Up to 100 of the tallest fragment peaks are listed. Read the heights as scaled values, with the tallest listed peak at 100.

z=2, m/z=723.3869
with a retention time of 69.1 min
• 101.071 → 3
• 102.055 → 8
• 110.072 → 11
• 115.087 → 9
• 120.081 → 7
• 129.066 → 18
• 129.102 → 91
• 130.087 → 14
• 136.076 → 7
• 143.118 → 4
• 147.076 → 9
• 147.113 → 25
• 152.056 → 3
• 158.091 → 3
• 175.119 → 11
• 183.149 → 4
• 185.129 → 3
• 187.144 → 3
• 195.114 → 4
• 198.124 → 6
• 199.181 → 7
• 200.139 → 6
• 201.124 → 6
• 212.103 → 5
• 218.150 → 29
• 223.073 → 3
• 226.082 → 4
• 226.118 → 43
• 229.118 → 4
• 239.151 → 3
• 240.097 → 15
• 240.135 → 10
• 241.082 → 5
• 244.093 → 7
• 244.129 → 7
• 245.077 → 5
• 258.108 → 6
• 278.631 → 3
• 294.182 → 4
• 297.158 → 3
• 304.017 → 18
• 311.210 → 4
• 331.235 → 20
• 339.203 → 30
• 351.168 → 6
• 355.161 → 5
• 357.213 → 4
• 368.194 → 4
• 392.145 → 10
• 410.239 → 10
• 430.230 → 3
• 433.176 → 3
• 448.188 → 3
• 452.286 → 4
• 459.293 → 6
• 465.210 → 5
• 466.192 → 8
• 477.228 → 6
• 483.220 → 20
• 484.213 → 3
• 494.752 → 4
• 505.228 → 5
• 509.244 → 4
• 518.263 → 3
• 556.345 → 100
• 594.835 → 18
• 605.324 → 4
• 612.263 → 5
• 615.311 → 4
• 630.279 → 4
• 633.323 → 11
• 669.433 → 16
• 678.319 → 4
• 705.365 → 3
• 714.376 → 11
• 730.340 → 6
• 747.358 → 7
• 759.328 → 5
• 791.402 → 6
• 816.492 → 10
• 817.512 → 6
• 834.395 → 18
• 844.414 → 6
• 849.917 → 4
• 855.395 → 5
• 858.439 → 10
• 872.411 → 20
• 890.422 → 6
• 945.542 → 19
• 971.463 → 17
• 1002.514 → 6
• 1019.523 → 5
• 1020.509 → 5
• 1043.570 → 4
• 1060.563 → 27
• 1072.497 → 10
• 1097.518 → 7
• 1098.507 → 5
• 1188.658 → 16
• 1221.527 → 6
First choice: EQKDEFLPQIAK, probability 0.99
PTMs: none
Calculated monoisotopic mass: 1444.7562 Da
Mass error: +2.1 ppm
Share of listed intensity explained: 64%
Cleavages seen: 10 of 11
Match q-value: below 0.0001
Source protein: Acyl-CoA dehydrogenase (HCBAA847_0506, A0AAI8QGJ6)
Residues: 99-110
Protein's organism: Helicobacter cinaedi
Annotated peaks: 556.345 is y5 | 129.102 is y1-H2O | 226.118 is internal PQ | 339.203 is internal LPQ | 218.150 is y2 | 1060.563 is y9 | 147.113 is y1 | 483.220 is b4-H2O | 331.235 is y3 | 872.411 is b7-H2O | 945.542 is y8 | 594.835 is y10(2+) | 1188.658 is y10 | 669.433 is y6 | 240.097 is b2-H2O | 130.087 is y1-NH3 | 714.376 is p-H2O(2+) | 392.145 is internal DEF | 410.239 is internal PQIA | 816.492 is y7 | 102.055 is a1 | 120.081 is immonium F | 1097.518 is b9-H2O | 244.129 is internal KD | 890.422 is b7 | 198.124 is internal PQ-CO | 258.108 is b2 | 200.139 is y2-H2O | 201.124 is y2-NH3 | 459.293 is y4 | 612.263 is b5-H2O | 241.082 is b2-NH3 | 759.328 is b6-H2O | 505.228 is internal DEFL | 245.077 is internal DE | 1098.507 is b9-NH3 | 630.279 is b5 | 452.286 is internal LPQI | 368.194 is b3-H2O | 185.129 is internal IA | 101.071 is immonium Q

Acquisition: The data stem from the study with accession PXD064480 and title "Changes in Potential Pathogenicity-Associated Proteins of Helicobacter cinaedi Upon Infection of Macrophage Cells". Sample species: Helicobacter cinaedi CCUG 18818 = ATCC BAA-847. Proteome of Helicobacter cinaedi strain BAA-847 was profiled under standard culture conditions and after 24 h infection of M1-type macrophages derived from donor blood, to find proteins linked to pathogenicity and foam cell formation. The sample: strain: ATCC BAA-847. Proteins were subjected to digestion with trypsin. Measurements were performed with Q Exactive HF as the instrument.